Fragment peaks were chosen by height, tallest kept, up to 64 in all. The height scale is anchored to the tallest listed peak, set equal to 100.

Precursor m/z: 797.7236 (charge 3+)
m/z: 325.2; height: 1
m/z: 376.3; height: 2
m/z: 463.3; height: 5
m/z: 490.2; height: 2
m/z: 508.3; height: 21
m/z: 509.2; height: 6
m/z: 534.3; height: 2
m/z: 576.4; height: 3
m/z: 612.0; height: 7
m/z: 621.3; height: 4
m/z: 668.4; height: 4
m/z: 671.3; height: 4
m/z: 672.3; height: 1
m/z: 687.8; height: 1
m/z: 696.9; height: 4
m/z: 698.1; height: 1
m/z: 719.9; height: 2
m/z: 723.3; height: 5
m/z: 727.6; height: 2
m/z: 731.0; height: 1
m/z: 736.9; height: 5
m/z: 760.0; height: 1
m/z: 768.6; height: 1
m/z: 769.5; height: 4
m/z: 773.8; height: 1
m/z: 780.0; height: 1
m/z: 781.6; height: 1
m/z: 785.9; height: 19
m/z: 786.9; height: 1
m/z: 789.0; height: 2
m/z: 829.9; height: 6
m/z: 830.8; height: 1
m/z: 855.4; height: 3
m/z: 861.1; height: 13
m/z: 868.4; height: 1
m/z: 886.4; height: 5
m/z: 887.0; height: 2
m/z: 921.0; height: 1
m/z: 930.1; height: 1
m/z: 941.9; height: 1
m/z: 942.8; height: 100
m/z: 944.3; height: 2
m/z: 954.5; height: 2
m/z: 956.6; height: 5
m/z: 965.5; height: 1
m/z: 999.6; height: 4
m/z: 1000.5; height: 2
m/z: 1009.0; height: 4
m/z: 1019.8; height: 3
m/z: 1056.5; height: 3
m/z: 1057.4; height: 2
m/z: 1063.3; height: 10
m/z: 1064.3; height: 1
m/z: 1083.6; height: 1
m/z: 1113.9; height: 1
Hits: {"(tmt)-TTDGVYEGVAIGGDRYPGSTF": "fairly high"}
Modified residues: a TMT 6/10/11-plex tag on the N-terminus; Precursor error: -4.3 ppm; Intensity explained: 61%; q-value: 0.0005; Organism: Rattus norvegicus; Termini: one end was not made by the enzyme
Fragment ions: {"y5": 508.3, "y5 M+1": 509.2, "b11 2+": 668.4, "y6": 671.3, "y6 M+1": 672.3, "b12 2+": 696.9, "b15 2+": 861.1, "b16 2+": 942.8, "y9": 999.6, "y9 M+1": 1000.5, "b18 2+": 1019.8, "y10": 1056.5, "y10 M+1": 1057.4, "b19 2+": 1063.3}

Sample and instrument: Species of origin: Rattus norvegicus. Conditions of this sample: strain: Han Wistar (RjHan:WI); time: 12 weeks on diet; diet: CDAA and CSAA animals mixed in one TMT plex. Digestion of the proteins employed trypsin. Fragment spectra were generated by CID and measured on Orbitrap Fusion Lumos. MS2 resolution: low (0.5 m/z tolerance).